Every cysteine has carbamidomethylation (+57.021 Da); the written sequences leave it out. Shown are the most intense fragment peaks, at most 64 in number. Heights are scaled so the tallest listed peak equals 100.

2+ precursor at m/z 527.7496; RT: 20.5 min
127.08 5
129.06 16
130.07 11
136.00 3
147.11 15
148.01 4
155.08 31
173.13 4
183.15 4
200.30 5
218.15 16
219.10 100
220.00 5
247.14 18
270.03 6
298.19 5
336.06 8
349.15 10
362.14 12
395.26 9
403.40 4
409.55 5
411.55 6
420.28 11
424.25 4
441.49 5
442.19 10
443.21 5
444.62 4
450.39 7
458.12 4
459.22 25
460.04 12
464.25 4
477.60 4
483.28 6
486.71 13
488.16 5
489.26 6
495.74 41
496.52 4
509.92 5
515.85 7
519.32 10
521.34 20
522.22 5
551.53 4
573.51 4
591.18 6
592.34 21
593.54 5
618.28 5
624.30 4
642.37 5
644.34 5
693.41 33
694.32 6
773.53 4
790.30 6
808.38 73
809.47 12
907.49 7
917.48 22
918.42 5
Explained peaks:
129.06 → y1-18
147.11 → y1
218.15 → y2
219.10 → a2
247.14 → b2
349.15 → y3
362.14 → b3
420.28 → y4
521.34 → y5
522.22 → y5 iso1
592.34 → y6
693.41 → y7
694.32 → y7 iso1
808.38 → y8
809.47 → y8 iso1
907.49 → y9
Peptide call: M[Oxidation]VDTATAMAK - 99%
PTMs: oxidation on M1
Elemental formula: C42H75N11O16S2
Calculated mass: 1053.4835 Da
Share of listed intensity explained: 50%
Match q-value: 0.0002
Precursor neutral mass: 1053.485 Da
Order taken from the database: none

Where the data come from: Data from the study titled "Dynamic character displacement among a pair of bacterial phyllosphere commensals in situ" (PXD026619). The study covers Rhizobium sp. Leaf68 and Sphingomonas sp. Leaf257. The protease used was trypsin. Instrument: Orbitrap Fusion (fragmentation by HCD). Low-resolution MS/MS; allow 0.5 m/z on fragment masses.